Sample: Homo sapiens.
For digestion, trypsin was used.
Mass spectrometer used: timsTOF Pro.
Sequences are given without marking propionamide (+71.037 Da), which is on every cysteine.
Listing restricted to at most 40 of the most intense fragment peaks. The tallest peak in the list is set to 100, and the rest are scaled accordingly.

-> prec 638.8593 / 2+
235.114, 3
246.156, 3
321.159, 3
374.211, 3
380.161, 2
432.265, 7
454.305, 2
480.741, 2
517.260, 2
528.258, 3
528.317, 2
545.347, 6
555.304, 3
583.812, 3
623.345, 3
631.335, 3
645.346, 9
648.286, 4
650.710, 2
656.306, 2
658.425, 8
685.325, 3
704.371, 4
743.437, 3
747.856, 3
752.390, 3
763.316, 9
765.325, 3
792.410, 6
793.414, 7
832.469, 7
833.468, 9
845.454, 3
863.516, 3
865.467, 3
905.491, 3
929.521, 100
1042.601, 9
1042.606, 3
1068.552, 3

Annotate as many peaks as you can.
y5-NH3 528.317
y5 545.347
y6 658.425
y7 832.469
b7 845.454
y8 929.521
y9 1042.606

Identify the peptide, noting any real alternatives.
YAIPCLIGISR 99%

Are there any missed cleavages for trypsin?
Count: 0.

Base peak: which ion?
The signal at m/z 929.521 corresponds to y8, namely the last 8 residues (PCLIGISR), charge 1+.